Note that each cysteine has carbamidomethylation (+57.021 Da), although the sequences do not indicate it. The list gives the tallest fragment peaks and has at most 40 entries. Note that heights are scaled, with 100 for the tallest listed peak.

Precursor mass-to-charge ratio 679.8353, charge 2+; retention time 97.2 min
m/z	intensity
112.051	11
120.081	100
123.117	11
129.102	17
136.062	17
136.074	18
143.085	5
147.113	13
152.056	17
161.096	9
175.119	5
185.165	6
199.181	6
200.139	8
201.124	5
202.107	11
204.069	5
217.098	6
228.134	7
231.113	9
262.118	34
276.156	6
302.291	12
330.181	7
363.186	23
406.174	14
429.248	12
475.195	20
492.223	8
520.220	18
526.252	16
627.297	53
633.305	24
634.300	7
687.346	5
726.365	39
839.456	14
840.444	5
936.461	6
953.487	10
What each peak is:
147.113 y1
276.156 y2
363.186 y3
526.252 y4
627.297 y5
726.365 y6
839.456 y7
953.487 y8
406.174 b3
520.220 b4
633.305 b5
129.102 y1-H2O
936.461 y8-NH3
231.113 a2
492.223 a4
200.139 NL-CO internal
201.124 VT internal
228.134 NL internal
262.118 FN internal
120.081 Imm-F
136.074 Imm-Y
Putative peptide: (pyro)-QFFNLVTYSEK (99%)
Monoisotopic mass: 1357.6554 Da
Error: +0.5 ppm
Share of listed intensity explained: 72%
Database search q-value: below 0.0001
Protein match: Acetolactate synthase (ilvB, A0A6G6D7I7)
Protein positions: 17-27
Precursor neutral mass: 1357.656 Da
Order not shown by the fragments: Q1-F3

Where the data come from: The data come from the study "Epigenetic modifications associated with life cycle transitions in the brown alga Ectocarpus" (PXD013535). The sample derives from Ectocarpus siliculosus. Recorded for this sample: strain: Ec32; material: histones from isolated nuclei; extract: acid-extracted histones, SDS-PAGE gel band, protease digest. The proteins had been digested by trypsin. Acquisition details: instrument Q Exactive HF-X, fragmentation HCD.